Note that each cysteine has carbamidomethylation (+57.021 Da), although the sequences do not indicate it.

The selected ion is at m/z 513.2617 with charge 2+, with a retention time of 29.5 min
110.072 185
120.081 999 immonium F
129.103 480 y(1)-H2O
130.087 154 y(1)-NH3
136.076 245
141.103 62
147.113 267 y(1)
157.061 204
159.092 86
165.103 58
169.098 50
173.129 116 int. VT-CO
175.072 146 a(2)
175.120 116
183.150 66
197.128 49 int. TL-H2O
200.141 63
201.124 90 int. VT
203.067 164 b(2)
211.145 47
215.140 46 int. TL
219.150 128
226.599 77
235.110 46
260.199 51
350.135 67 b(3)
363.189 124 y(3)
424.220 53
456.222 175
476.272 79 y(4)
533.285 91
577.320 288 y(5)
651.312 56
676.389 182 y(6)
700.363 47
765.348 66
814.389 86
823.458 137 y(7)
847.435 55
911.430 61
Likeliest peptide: SDFVTLSEK (prob. 0.99)
Mass error: +1.1 ppm | Bond coverage: 6 of 8 | Observed mass: 1024.509 Da

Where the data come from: Taxonomy: Arabidopsis thaliana. Sample details: strain: Col-0; genotype: wild type; treatment: 15N metabolic labelling. Protease for the digest: trypsin. The instrument in this experiment was Orbitrap Exploris 240; ions were fragmented by HCD.